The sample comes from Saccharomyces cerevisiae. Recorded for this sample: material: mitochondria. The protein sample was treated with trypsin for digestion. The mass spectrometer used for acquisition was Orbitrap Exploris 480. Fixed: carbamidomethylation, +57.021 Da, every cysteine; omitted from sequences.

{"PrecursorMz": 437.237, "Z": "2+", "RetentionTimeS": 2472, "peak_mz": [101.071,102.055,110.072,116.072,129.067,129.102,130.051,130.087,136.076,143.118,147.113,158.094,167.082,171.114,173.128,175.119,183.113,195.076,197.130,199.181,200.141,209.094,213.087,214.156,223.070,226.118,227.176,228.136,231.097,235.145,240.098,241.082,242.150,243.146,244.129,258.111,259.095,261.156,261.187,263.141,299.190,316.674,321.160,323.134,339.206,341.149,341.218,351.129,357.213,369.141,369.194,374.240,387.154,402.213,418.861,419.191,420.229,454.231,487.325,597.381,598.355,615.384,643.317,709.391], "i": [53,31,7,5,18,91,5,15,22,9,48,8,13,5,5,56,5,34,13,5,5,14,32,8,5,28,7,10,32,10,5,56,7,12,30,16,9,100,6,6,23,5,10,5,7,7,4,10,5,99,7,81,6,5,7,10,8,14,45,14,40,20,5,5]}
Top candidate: EEQILNK [0.99]
Modifications: none
Molecular formula: C37H64N10O14
Bonds covered: 5 of 6
Organism: Saccharomyces cerevisiae
Observed mass: 872.459 Da
Peptide ends: one end was not made by the enzyme
Order not shown by the fragments: none
Annotated peaks: 101.071 imm(Q) | 102.055 a1 | 129.102 y1-H2O | 130.087 y1-NH3 | 147.113 y1 | 199.181 internal IL-CO | 200.141 internal LN-CO | 214.156 internal QI-CO | 227.176 internal IL | 228.136 internal LN | 231.097 a2 | 240.098 internal EQ-H2O | 241.082 b2-H2O | 242.150 internal QI | 243.146 y2-H2O | 244.129 y2-NH3 | 258.111 internal EQ | 259.095 b2 | 261.156 y2 | 341.218 internal ILN | 357.213 y3-NH3 | 369.141 b3-H2O | 374.240 y3 | 387.154 b3 | 487.325 y4 | 598.355 y5-NH3 | 615.384 y5